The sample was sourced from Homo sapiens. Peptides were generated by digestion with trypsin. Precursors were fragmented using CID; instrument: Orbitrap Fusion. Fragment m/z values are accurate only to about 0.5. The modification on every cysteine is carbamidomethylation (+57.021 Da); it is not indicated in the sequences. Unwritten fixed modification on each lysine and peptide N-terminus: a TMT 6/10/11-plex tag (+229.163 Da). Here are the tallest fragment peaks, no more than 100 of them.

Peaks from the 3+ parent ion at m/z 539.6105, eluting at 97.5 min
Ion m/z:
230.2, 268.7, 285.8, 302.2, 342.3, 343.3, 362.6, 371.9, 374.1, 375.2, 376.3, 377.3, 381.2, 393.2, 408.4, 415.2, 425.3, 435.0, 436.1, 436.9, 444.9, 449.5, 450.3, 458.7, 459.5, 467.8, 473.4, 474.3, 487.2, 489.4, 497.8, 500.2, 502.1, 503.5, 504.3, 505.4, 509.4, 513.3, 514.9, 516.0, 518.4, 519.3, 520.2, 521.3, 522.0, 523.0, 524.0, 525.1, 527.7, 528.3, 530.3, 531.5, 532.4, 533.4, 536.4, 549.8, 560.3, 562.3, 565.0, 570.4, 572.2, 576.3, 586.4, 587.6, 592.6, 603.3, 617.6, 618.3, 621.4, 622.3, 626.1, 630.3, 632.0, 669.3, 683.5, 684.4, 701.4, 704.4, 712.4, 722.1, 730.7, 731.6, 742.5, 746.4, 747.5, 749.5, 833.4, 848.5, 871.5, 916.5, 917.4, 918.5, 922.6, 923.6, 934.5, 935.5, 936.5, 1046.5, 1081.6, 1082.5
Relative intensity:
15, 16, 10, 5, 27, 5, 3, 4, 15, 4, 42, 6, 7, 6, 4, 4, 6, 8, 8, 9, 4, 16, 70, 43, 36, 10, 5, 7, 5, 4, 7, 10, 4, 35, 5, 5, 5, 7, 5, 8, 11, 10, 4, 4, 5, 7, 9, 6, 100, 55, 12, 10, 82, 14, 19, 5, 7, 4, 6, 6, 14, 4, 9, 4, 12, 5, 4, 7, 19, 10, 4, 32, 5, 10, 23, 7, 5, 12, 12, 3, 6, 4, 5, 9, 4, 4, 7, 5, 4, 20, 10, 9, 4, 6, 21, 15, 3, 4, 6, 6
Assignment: ENLCSTFCK (confidence 0.99)
Molecular formula: C63[13C]8H115N15[15N]2O21S2
Monoisotopic mass: 1615.8104 Da
Matched intensity: 34%
Bond coverage: 7 of 8
Protein match: Alpha-S2-casein (CSN1S2, P02663)
Location: 48-56
Species: Bos taurus
Ion assignments: 268.7 is y2(2+) | 342.3 is y3(2+) | 374.1 is b4(2+) | 376.3 is y1 | 377.3 is y1 iso1 | 458.7 is b6-18(2+) | 467.8 is b6(2+) | 473.4 is b2 | 518.4 is y2-18 | 532.4 is b7-18(2+) | 536.4 is y2 | 586.4 is b3 | 587.6 is b3 iso1 | 683.5 is y3 | 684.4 is y3 iso1 | 746.4 is b4 | 747.5 is b4 iso1 | 833.4 is b5 | 871.5 is y5 | 916.5 is b6-18 | 917.4 is b6-18 iso1 | 934.5 is b6 | 935.5 is b6 iso1 | 1081.6 is b7